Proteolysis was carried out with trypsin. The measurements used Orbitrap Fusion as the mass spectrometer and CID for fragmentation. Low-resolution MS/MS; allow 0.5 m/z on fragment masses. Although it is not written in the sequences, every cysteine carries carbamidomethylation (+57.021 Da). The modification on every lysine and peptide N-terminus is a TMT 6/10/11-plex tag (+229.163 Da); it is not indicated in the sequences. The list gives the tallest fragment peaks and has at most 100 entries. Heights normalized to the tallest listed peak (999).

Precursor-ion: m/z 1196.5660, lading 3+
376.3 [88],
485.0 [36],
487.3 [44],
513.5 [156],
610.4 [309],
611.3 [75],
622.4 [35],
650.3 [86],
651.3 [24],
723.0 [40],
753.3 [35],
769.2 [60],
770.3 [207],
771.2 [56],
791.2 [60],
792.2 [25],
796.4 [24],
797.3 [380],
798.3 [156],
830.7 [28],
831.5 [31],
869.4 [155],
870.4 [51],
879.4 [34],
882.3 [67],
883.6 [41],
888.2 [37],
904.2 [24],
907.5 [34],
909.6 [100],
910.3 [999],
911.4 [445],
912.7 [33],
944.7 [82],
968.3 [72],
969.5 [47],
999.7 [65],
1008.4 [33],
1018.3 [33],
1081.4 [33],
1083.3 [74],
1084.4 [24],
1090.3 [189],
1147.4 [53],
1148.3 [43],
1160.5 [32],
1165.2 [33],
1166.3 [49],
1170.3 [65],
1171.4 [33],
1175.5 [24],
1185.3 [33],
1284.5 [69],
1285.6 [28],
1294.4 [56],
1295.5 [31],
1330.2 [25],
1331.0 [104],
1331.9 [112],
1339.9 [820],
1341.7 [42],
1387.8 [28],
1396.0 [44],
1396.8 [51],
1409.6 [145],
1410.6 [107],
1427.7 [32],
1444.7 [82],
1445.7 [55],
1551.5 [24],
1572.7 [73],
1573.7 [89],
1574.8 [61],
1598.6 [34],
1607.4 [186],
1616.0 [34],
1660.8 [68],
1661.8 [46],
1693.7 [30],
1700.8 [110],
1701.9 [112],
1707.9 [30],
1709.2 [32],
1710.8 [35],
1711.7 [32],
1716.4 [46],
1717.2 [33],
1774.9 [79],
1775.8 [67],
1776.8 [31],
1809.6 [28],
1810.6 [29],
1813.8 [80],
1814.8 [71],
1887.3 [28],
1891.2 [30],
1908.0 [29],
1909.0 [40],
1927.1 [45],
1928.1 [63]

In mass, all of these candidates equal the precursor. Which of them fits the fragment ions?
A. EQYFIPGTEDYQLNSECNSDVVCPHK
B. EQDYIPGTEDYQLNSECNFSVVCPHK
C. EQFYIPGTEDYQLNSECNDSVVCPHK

A, namely EQYFIPGTEDYQLNSECNSDVVCPHK.

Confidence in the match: almost certain
Marked peaks:
mz,ion
376.3,y1
513.5,y2
610.4,y3
770.3,y4
869.4,y5
1284.5,y9
1444.7,y10
1573.7,y11
1660.8,y12
1774.9,y13
944.7,y14++
1090.3,y16++
1339.9,y21++
487.3,b2
650.3,b3
797.3,b4
910.3,b5
1572.7,b11
1700.8,b12
1813.8,b13
907.5,b13++
1331.0,y21-H2O++ or y21-NH3++
1409.6,b10 or b22++
611.3,y3 M+1
651.3,b3 M+1
771.2,y4 M+1
798.3,b4 M+1
870.4,y5 M+1
911.4,b5 M+1
1285.6,y9 M+1
1445.7,y10 M+1
1574.8,y11 M+1
1661.8,y12 M+1
1701.9,b12 M+1
1775.8,y13 M+1
1814.8,b13 M+1